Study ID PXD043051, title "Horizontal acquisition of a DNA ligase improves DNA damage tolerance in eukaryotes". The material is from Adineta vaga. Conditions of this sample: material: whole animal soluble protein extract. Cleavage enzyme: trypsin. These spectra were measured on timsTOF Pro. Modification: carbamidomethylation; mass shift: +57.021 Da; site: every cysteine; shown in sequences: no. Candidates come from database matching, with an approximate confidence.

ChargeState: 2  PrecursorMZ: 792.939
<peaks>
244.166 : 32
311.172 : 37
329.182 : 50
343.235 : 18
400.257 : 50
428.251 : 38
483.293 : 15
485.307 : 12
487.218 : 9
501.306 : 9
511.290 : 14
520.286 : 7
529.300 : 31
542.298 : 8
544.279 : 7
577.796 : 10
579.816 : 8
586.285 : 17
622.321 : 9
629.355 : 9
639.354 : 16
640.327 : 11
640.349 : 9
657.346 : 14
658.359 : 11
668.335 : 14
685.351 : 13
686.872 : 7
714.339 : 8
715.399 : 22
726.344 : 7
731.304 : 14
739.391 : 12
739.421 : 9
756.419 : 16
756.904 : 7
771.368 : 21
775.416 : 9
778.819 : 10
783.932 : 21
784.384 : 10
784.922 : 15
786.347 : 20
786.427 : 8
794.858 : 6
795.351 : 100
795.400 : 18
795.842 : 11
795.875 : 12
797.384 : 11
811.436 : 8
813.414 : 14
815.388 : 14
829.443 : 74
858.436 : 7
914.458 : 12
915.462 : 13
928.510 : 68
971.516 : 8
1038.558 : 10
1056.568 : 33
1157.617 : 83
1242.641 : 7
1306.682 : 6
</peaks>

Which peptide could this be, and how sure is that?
{"LTNVTQVNTEAAVPK": "high, 99%"}

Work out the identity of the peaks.
m/z 1157.62: y11+
m/z 829.44: y8+
m/z 928.51: y9+
m/z 329.18: b3+
m/z 400.26: a4+
m/z 428.25: b4+
m/z 311.17: b3-H2O+
m/z 1056.57: y10+
m/z 244.17: y2+
m/z 529.30: b5+
m/z 715.40: y7+
m/z 783.93: prec-H2O++
m/z 343.24: y3+
m/z 756.42: b7+
m/z 511.29: b5-H2O+
m/z 485.31: y5+
m/z 640.33: b6-NH3+
m/z 1038.56: y10-H2O+
m/z 501.31: a5+
m/z 971.52: b9+
m/z 811.44: y8-H2O+
m/z 1242.64: b12+

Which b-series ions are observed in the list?
b3, b4, b5, b7, b9 and b12.

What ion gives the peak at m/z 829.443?
The identity of the m/z 829.443 peak is y8+: the last 8 residues (NTEAAVPK), charge 1+.

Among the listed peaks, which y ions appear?
y2, y3, y5, y7, y8, y9, y10 and y11.